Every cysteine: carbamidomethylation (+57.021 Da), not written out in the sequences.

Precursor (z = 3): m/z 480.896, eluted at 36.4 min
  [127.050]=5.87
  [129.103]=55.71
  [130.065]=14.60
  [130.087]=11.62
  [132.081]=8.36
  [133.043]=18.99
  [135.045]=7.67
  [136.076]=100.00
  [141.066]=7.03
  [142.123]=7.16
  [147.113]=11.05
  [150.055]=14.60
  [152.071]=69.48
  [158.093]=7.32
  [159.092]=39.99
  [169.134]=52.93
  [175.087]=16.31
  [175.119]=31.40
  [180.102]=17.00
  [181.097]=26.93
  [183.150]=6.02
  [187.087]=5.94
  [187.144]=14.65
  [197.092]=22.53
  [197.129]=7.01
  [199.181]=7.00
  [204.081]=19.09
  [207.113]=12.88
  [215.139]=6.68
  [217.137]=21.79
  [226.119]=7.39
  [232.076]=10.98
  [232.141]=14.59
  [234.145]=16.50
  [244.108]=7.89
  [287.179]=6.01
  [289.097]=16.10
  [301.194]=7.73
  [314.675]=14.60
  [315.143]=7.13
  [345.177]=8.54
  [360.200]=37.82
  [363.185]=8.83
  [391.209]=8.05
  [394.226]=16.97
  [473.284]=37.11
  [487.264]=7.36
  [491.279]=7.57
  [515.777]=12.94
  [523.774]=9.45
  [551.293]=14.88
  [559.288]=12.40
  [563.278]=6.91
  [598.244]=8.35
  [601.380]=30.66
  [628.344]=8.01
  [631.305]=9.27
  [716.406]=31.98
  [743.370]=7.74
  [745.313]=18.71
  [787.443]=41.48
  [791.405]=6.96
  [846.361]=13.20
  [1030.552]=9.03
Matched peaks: none made
First choice: no peptide assigned
Measured neutral mass: 1439.666 Da

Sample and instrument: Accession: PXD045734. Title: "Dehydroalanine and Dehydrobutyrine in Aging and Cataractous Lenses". Sample species: Homo sapiens. Conditions of this sample: material: lens fiber cells; extract: urea-insoluble fraction; lens region: cortex. Digestion was done with trypsin. MS/MS on Q Exactive, fragmentation by HCD.